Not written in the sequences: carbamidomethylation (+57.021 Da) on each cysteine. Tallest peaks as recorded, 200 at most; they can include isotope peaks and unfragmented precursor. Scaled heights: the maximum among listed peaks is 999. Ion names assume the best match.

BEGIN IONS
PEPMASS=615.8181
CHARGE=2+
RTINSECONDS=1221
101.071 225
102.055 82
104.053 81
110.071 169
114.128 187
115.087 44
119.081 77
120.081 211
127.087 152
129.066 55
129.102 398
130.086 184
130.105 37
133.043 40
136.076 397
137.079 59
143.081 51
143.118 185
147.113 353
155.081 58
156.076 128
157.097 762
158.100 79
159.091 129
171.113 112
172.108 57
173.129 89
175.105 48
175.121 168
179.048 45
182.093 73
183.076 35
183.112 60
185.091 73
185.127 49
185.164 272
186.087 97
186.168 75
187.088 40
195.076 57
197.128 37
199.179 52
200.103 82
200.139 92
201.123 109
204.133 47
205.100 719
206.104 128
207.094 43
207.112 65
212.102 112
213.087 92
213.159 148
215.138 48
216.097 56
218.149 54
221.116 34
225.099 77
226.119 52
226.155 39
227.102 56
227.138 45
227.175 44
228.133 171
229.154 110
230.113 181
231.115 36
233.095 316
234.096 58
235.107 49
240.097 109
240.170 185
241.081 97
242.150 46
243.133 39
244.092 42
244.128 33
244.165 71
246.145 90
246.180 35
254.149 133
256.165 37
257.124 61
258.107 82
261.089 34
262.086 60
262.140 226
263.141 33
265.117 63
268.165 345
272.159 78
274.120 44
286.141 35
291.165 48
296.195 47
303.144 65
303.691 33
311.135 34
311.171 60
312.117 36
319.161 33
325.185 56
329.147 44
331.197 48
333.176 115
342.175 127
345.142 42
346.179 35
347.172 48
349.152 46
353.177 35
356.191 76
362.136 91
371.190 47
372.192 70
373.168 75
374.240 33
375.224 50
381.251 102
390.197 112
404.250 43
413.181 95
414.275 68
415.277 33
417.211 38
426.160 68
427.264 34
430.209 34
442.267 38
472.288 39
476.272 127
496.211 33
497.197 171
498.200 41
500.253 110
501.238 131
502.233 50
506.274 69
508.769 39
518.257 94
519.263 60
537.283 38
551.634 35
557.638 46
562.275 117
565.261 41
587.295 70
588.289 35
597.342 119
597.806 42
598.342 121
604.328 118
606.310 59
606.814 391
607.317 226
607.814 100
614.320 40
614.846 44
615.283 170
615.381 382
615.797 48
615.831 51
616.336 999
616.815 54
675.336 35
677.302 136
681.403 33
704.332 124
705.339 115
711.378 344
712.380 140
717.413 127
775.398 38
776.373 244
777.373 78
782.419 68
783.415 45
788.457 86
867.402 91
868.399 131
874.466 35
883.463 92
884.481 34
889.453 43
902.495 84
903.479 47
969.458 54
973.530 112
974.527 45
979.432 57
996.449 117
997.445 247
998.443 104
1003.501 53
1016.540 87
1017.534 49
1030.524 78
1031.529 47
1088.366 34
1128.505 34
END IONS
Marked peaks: {"147.113": "y1", "262.140": "y2", "375.224": "y3", "476.272": "y4", "604.328": "y5", "717.413": "y6", "788.457": "y7", "902.495": "y8", "973.530": "y9", "258.107": "b2", "329.147": "b3", "129.102": "y1-H2O", "130.086": "y1-NH3", "244.128": "y2-H2O", "884.481": "y8-H2O", "240.097": "b2-H2O", "241.081": "b2-NH3", "311.135": "b3-H2O", "312.117": "b3-NH3", "426.160": "b4-NH3", "496.211": "b5-H2O", "497.197": "b5-NH3", "101.071": "a1", "230.113": "a2", "606.814": "precursor-H2O(2+)", "257.124": "internal ANA", "102.055": "Imm-E", "130.105": "y1-H2O iso1", "231.115": "a2 iso1", "263.141": "y2 iso1", "498.200": "b5-NH3 iso1", "607.317": "precursor-H2O(2+) iso1", "607.814": "precursor-H2O(2+) iso2", "974.527": "y9 iso1"}
Peptide candidates:
1. QEANALQTLDK (prob. 0.99)
Mods: none
Formula: C51H87N15O20
Calculated mass: 1229.6252 Da
Precursor error: -2.9 ppm
Matched intensity: 20%
Cleavages seen: 9 of 10
From protein: Vacuolar protein sorting-associated protein 32 homolog 2 (VPS32.2, Q9SZE4)
Position in protein: 11-21
Species: Arabidopsis thaliana
Neutral mass: 1229.622 Da

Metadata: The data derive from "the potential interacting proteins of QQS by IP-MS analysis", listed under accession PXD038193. The sample comes from Arabidopsis thaliana. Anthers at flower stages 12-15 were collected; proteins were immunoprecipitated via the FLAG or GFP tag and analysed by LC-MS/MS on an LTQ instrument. Experimental condition: material: anthers; time: flower stage 12-15; genotype: QQS overexpression (35S:QQS-Flag); extract: anti-FLAG immunoprecipitation. The sample was digested using trypsin. Peptides were fragmented with HCD and the spectra were recorded on LTQ.